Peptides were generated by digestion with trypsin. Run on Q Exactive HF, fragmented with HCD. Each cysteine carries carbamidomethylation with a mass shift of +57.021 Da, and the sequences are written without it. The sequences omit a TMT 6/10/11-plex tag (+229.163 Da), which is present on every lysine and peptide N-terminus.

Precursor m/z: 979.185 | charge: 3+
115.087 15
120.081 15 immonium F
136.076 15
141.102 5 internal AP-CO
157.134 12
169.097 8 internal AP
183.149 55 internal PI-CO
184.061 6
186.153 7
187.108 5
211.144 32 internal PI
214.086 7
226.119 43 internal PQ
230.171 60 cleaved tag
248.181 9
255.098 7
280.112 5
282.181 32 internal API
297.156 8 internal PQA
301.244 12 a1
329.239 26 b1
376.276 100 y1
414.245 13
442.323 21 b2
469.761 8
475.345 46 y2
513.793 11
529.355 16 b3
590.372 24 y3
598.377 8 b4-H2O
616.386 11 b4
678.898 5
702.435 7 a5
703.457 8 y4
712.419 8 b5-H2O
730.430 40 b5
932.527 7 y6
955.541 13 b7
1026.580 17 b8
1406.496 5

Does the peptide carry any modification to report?
Yes, the peptide is modified: oxidation on M16.

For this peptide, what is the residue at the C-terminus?
K (lysine).

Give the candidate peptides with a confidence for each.
- VLSSNPQAPIAIECFM[Oxidation]NDIDVK | very strong

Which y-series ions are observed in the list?
y1, y2, y3, y4 and y6.

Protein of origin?
Heat shock protein 70 (EMIHUDRAFT_434946, R1EVT4), residues 305 to 326 (other genes whose proteins hold it: 3).